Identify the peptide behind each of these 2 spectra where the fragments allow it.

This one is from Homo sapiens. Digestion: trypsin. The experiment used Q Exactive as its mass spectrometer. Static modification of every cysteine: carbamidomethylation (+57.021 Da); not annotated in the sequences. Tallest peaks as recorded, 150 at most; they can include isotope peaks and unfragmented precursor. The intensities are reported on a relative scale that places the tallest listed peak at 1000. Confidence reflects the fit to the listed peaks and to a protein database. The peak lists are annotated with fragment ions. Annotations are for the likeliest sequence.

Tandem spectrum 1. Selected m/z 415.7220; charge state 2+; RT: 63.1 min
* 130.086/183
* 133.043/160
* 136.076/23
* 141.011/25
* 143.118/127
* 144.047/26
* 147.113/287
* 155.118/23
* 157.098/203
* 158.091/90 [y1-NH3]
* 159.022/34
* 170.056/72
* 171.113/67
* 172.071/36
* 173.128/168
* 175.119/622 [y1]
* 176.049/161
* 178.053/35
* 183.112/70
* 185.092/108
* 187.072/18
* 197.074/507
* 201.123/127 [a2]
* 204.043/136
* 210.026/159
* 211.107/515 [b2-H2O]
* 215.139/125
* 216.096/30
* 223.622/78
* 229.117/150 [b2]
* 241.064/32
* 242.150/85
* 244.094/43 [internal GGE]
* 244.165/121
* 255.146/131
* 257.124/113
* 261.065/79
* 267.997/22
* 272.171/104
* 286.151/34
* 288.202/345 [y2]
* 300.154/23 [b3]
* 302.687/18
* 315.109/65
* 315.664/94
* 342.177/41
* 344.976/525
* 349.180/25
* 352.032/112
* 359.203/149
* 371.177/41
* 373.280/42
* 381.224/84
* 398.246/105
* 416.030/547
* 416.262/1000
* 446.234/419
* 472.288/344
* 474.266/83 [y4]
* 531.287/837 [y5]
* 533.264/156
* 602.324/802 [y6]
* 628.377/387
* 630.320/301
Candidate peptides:
1. [Acetyl]-SVAGGEIR: 70%
2. LSPSPSSR: 10%
Another sequence also explains some of the peaks.

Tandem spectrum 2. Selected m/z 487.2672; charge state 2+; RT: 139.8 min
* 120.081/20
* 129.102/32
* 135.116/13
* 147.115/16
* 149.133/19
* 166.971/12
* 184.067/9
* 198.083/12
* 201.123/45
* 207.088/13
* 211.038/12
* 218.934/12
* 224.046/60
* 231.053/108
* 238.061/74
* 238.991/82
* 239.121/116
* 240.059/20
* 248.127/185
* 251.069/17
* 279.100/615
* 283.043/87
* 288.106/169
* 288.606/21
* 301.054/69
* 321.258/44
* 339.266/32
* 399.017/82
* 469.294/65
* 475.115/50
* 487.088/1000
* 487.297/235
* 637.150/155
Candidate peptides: unassigned